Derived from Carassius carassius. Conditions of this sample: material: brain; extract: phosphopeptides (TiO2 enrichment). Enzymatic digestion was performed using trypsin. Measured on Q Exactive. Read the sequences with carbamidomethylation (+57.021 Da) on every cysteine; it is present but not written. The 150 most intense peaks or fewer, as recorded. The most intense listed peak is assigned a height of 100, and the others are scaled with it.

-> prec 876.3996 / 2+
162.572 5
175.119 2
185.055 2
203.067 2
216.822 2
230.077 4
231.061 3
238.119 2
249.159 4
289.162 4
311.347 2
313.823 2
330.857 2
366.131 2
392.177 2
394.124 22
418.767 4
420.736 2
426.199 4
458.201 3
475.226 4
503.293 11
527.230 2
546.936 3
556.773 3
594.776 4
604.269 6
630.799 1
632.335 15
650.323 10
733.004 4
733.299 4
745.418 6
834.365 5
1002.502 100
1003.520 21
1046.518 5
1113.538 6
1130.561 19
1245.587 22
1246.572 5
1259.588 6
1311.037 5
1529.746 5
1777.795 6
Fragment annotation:
175.119  y1
203.067  a2
231.061  b2
289.162  y2
366.131  a3
394.124  b3
503.293  y4
556.773  y9-18^2
632.335  y5
745.418  y6
1002.502  y8
1113.538  y9-17
1130.561  y9
1245.587  y10
Top hit: DDYLDQPCIETINR
P(correct): 0.99
Formula: C73H114N20O28S | Theoretical neutral mass: 1750.7832 Da | Matched intensity: 62% | Backbone bonds with an ion: 10 of 13 | Stretches of unproven order: P7-C8, T11-I12